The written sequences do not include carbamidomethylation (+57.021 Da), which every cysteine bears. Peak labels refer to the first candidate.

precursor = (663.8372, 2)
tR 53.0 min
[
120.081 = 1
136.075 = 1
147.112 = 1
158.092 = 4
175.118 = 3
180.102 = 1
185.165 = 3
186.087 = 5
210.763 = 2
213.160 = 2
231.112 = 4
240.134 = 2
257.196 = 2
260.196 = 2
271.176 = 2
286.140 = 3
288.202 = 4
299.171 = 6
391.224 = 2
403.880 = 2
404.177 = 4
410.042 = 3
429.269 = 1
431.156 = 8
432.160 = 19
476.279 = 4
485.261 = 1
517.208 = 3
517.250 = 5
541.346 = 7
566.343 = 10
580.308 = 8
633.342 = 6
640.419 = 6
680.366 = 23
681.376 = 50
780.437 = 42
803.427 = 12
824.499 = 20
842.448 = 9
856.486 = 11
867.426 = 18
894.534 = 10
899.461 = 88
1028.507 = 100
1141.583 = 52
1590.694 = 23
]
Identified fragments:
y_1 +R 175.12
y_2 +L 288.20
y_4 +YE 580.31
y_6 +YV 842.45
y_7 +G 899.46
y_8 +E 1028.51
y_9 +L 1141.58
b_2 +NA 186.09
b_3 +L 299.17
a_2 158.09
a_3 271.18
imm(Y) 136.08
Top hit: NALEGYVYELR
Confidence: secure, 99%
Calculated mass: 1325.6616 Da; Bond coverage: 7 of 10; Protein match: Uncharacterized protein (CHLRE_16g677000v5, A0A2K3CVB0); Residues: 563-573; Organism: Chlamydomonas reinhardtii; Neutral mass: 1325.660 Da

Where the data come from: The biological material was derived from Chlamydomonas reinhardtii. Conditions of this sample: material: cells, membrane-enriched pellet; treatment: control (UV-B blocked); time: 16 h; medium: High Salt Medium. The protease here was trypsin. The spectra were recorded on Q Exactive HF.